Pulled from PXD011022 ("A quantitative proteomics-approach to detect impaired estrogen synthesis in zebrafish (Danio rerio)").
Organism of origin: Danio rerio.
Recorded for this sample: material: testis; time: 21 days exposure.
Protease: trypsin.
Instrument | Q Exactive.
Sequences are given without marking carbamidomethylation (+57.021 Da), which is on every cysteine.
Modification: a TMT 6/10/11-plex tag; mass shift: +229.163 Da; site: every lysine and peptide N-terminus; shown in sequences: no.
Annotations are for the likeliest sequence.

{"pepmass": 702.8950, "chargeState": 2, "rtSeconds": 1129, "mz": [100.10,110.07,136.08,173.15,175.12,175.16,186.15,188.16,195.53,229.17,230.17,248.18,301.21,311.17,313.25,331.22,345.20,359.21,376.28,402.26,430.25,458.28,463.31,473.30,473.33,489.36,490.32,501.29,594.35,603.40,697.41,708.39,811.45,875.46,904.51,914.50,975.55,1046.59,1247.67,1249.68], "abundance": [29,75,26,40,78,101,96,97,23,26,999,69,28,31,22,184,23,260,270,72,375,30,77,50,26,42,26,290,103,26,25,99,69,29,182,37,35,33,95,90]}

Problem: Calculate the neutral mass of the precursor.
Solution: Applying (m/z − 1.00728) × 2 yields 1403.775 Da.

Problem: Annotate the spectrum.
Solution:
376.28	y1 +K
463.31	y2 +S
594.35	y3 +M
708.39	y4 +N
904.51	y6 +PV
975.55	y7 +A
1046.59	y8 +A
359.21	b1 +E
430.25	b2 +A
501.29	b3 +A
697.41	b5 +PV
811.45	b6 +N
331.22	a1
402.26	a2
473.30	a3
311.17	int PVN
230.17	tag ion

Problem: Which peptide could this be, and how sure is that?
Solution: EAAPVNMSK
How sure: 99%
Next best: none

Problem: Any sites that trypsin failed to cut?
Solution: None were missed.